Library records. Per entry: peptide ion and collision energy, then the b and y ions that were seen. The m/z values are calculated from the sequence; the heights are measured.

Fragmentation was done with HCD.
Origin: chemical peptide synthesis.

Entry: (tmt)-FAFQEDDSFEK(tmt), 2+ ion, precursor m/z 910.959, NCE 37
[
[376.276,70.0] <y_1>
[377.239,100.0] <b_1>
[448.276,95.0] <b_2>
[505.318,32.0] <y_2>
[595.344,53.0] <b_3>
[652.387,19.0] <y_3>
[723.403,33.0] <b_4>
[739.419,69.0] <y_4>
[852.445,19.0] <b_5>
[854.446,37.0] <y_5>
[967.472,31.0] <b_6>
[969.473,22.0] <y_6>
[1082.499,44.0] <b_7>
[1098.515,17.0] <y_7>
[1169.531,16.0] <b_8>
[1226.574,10.0] <y_8>
[1316.600,6.0] <b_9>
[1373.642,12.0] <y_9>
[1444.679,14.0] <y_10>
[1445.642,13.0] <b_10>
]

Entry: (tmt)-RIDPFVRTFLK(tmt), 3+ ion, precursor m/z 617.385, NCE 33
[
[307.695,4.0] <b_3^2>
[376.276,3.0] <y_1>
[386.271,2.0] <b_1>
[489.360,2.0] <y_2>
[557.340,2.0] <b_7^2>
[614.382,44.0] <b_3>
[618.887,100.0] <y_8^2>
[636.428,1.0] <y_3>
[732.942,1.0] <y_10^2>
[737.476,2.0] <y_4>
]

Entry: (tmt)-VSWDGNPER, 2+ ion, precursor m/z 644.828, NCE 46
[
[175.119,100.0] <y_1>
[304.162,3.0] <y_2>
[329.239,43.0] <b_1>
[401.214,26.0] <y_3>
[416.271,33.0] <b_2>
[515.257,3.0] <y_4>
[572.279,87.0] <y_5>
[602.350,8.0] <b_3>
[687.306,6.0] <y_6>
[717.377,36.0] <b_4>
[774.398,20.0] <b_5>
[873.385,3.0] <y_7>
[888.441,16.0] <b_6>
[960.417,9.0] <y_8>
]

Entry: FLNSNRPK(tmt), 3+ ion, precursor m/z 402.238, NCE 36
[
[237.168,3.0] <y_2^2>
[261.160,3.0] <b_2>
[315.218,2.0] <y_3^2>
[372.240,5.0] <y_4^2>
[376.276,11.0] <y_1>
[415.756,17.0] <y_5^2>
[472.777,100.0] <y_6^2>
[473.328,31.0] <y_2>
[529.319,46.0] <y_7^2>
]

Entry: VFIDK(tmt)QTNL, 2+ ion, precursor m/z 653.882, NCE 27
[
[132.102,6.0] <y_1>
[246.145,30.0] <y_2>
[247.144,100.0] <b_2>
[347.193,29.0] <y_3>
[360.228,14.0] <b_3>
[416.760,6.0] <b_5^2>
[474.272,12.0] <y_6^2>
[475.251,25.0] <y_4>
[480.789,15.0] <b_6^2>
[530.814,61.0] <y_7^2>
[531.313,49.0] <b_7^2>
[588.335,41.0] <b_8^2>
[604.348,15.0] <y_8^2>
[832.509,64.0] <y_5>
[947.536,77.0] <y_6>
[960.572,46.0] <b_6>
[1060.620,44.0] <y_7>
[1061.619,43.0] <b_7>
]

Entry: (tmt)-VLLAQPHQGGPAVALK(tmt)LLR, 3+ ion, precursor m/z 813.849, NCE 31
[
[175.119,33.3] <y_1>
[329.239,33.3] <b_1>
[442.323,22.2] <b_2>
[494.811,33.3] <b_7^2>
[555.407,22.2] <b_3>
[558.840,55.6] <b_8^2>
[587.351,22.2] <b_9^2>
[615.861,33.3] <b_10^2>
[626.444,33.3] <b_4>
[726.467,33.3] <y_12^2>
[749.441,22.2] <b_13^2>
[754.502,100.0] <b_5>
[784.959,11.1] <b_14^2>
[843.522,100.0] <y_14^2>
[907.552,11.1] <y_15^2>
[942.666,11.1] <y_6>
[943.070,22.2] <y_16^2>
[988.614,11.1] <b_7>
[999.612,22.2] <y_17^2>
[1056.154,33.3] <y_18^2>
[1133.214,22.2] <b_18^2>
[1209.824,33.3] <y_9>
[1266.846,11.1] <y_10>
[1323.867,55.6] <y_11>
[1451.926,22.2] <y_12>
]

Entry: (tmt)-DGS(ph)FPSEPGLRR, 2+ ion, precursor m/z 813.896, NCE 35
[
[175.119,100.0] <y_1>
[331.220,6.0] <y_2>
[345.197,56.0] <b_1>
[402.219,18.0] <b_2>
[456.257,5.0] <y_8^2>
[598.378,38.0] <y_5>
[814.453,95.0] <y_7>
[911.506,9.0] <y_8>
[1058.574,6.0] <y_9>
]

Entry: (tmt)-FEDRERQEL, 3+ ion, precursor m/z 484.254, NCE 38
[
[132.102,39.8] <y_1>
[261.145,1.1] <y_2>
[377.239,58.0] <b_1>
[389.203,30.7] <y_3>
[415.728,89.8] <y_6^2>
[453.730,22.7] <b_5^2>
[473.241,100.0] <y_7^2>
[506.281,89.8] <b_2>
[531.780,39.8] <b_6^2>
[537.762,6.8] <y_8^2>
[545.304,17.0] <y_4>
[595.809,2.3] <b_7^2>
[621.308,52.3] <b_3>
[660.331,2.3] <b_8^2>
[674.347,13.6] <y_5>
[906.452,2.3] <b_5>
]

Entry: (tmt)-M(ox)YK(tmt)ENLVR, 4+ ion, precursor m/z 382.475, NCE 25
[
[175.119,62.0] <y_1>
[194.139,5.0] <y_3^2>
[274.187,63.0] <y_2>
[387.271,61.0] <y_3>
[449.267,33.0] <b_3^2>
[494.311,100.0] <y_6^2>
[501.314,80.0] <y_4>
[513.788,17.0] <b_4^2>
[540.269,14.0] <b_2>
[570.810,9.0] <b_5^2>
[630.357,80.0] <y_5>
]

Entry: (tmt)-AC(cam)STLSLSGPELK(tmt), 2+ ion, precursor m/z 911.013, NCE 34
[
[301.207,42.0] <b_1>
[376.276,100.0] <y_1>
[461.238,25.0] <b_2>
[489.360,53.0] <y_2>
[548.270,22.0] <b_3>
[618.402,6.0] <y_3>
[649.318,43.0] <b_4>
[715.455,40.0] <y_4>
[762.402,40.0] <b_5>
[772.477,53.0] <y_5>
[849.434,64.0] <b_6>
[859.509,67.0] <y_6>
[962.518,31.0] <b_7>
[972.593,24.0] <y_7>
[1049.550,35.0] <b_8>
[1059.625,36.0] <y_8>
[1106.571,21.0] <b_9>
[1172.709,16.0] <y_9>
[1332.667,16.0] <b_11>
[1445.751,11.0] <b_12>
]